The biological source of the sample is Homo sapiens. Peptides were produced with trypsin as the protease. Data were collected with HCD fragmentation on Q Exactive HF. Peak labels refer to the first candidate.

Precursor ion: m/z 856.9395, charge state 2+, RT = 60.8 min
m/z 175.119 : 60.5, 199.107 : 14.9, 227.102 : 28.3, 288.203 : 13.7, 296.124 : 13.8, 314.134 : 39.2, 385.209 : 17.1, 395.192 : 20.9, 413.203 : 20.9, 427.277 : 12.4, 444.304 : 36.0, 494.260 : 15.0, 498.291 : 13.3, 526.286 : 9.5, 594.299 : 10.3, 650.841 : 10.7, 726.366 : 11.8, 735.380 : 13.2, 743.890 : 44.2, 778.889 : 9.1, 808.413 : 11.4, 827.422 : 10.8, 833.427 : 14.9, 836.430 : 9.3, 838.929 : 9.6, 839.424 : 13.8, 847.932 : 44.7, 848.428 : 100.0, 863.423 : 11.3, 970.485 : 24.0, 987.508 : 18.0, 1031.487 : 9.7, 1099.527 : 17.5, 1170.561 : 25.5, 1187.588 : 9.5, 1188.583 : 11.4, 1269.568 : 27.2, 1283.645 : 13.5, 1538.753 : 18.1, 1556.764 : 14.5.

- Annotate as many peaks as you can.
  175.119 is y1, 199.107 is a2, 227.102 is b2, 296.124 is b3-H2O, 314.134 is b3, 385.209 is a4, 395.192 is b4-H2O, 413.203 is b4, 427.277 is y3-NH3, 444.304 is y3, 494.260 is y7^2, 498.291 is a5, 526.286 is b5, 594.299 is y9^2, 650.841 is y10^2, 726.366 is b7, 735.380 is y12-NH3^2, 743.890 is y12^2, 808.413 is y13^2, 833.427 is y6-NH3, 847.932 is prec-H2O^2, 848.428 is prec-NH3^2, 863.423 is b8, 970.485 is y7-NH3, 987.508 is y7, 1099.527 is y8-NH3, 1170.561 is y9-NH3, 1187.588 is y9, 1188.583 is y9+i, 1269.568 is b11, 1283.645 is y10-NH3, 1538.753 is b13

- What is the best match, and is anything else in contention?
  PESVLAEHYQDLRR (99%)

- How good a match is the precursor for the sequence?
  Computed m/z 856.9394, giving +0.2 ppm error.

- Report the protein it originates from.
  Nucleoside diphosphate kinase, mitochondrial (NME4, O00746), residues 77 to 90.

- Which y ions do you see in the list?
  y1, y3, y7, y9, y10, y12 and y13.